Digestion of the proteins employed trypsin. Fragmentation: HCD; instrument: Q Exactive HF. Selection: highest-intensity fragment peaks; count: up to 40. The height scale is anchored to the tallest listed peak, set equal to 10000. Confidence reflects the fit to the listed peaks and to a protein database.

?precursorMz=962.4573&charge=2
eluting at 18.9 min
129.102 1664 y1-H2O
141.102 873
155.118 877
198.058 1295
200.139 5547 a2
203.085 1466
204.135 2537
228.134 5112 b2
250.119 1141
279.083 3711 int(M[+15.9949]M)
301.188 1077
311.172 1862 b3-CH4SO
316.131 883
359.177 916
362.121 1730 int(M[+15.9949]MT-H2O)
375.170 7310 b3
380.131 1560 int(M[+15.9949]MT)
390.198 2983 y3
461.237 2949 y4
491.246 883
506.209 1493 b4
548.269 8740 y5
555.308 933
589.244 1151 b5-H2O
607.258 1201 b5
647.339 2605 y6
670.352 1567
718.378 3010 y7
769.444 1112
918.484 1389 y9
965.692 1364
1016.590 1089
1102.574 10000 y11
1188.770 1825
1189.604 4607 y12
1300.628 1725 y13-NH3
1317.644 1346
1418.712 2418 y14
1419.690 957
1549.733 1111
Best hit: NIM[+15.9949]MTQSPSSLAVSAGE[+57.0215]K (tentative, 60%); or NIM[+15.9949]MTQSPSSLAVSAGEK[+57.0215] (doubtful, 10%)
Localization is not certain.
Precursor neutral mass: 1922.900 Da